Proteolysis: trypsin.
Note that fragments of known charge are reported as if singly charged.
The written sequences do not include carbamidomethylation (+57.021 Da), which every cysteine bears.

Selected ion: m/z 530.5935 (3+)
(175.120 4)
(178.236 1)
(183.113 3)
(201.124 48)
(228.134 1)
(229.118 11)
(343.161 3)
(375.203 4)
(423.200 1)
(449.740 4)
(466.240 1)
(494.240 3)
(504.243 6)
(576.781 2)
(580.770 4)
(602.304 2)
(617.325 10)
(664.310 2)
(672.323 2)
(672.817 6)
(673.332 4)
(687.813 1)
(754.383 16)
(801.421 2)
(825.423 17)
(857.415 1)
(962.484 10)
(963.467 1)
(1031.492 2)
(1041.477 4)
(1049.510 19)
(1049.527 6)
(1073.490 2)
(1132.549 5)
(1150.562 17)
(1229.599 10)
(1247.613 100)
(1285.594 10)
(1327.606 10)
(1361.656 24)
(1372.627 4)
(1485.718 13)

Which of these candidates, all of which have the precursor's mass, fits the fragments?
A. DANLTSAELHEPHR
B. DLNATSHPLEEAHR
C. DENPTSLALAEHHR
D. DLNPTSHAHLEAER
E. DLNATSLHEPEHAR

D, i.e. DLNPTSHAHLEAER.

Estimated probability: 99%
Marked peaks:
y1: 175.120
a2: 201.124
LN internal: 228.134
b2: 229.118
b3: 343.161
y3: 375.203
PTSH internal: 423.200
y4: 504.243
y5: 617.325
y12-H2O^2: 672.323
y12-NH3^2: 672.817
y6: 754.383
y7: 825.423
y8: 962.484
y9: 1049.510
y10-H2O: 1132.549
y10: 1150.562
y11-H2O: 1229.599
y11: 1247.613
y12: 1361.656